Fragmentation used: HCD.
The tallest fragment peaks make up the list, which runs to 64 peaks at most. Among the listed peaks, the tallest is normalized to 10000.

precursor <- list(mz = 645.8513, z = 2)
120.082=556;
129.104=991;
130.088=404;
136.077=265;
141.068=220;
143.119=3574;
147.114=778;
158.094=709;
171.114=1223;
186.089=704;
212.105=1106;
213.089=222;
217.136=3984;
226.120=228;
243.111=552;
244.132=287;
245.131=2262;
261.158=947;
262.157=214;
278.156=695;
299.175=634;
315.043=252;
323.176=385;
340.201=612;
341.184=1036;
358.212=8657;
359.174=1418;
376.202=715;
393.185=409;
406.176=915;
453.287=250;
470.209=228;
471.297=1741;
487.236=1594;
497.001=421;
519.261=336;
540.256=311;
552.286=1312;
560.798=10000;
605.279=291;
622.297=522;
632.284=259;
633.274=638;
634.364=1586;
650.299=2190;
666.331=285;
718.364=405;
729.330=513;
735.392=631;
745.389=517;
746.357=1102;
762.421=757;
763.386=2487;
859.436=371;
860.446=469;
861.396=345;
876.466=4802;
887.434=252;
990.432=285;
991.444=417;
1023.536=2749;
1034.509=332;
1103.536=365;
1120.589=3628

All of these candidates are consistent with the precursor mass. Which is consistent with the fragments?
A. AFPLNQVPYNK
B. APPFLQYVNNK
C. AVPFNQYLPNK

The answer is C, AVPFNQYLPNK. How many b and y ions does each candidate match? 2 for A, 2 for B and 11 for C.

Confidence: firm
Fragment assignments:
Imm-F 120.082
y(1)-18 129.104
y(1)-17 130.088
Imm-Y 136.077
a(2) 143.119
y(1) 147.114
b(2) 171.114
int(PN) 212.105
int(PF-28) 217.136
int(NQ) 243.111
y(2)-17 244.132
int(PF) 245.131
y(2) 261.158
y(3)-18 340.201
y(3)-17 341.184
y(3) 358.212
int(PFN) 359.174
int(NQY) 406.176
y(4)-18 453.287
y(4) 471.297
int(PFNQ) 487.236
int(NQYL) 519.261
y(9)-17^2+ 552.286
y(9)^2+ 560.798
y(5) 634.364
int(PFNQY) 650.299
y(6)-17 745.389
y(6) 762.421
int(PFNQYL) 763.386
y(7)-17 859.436
y(7) 876.466
y(8) 1023.536
y(9) 1120.589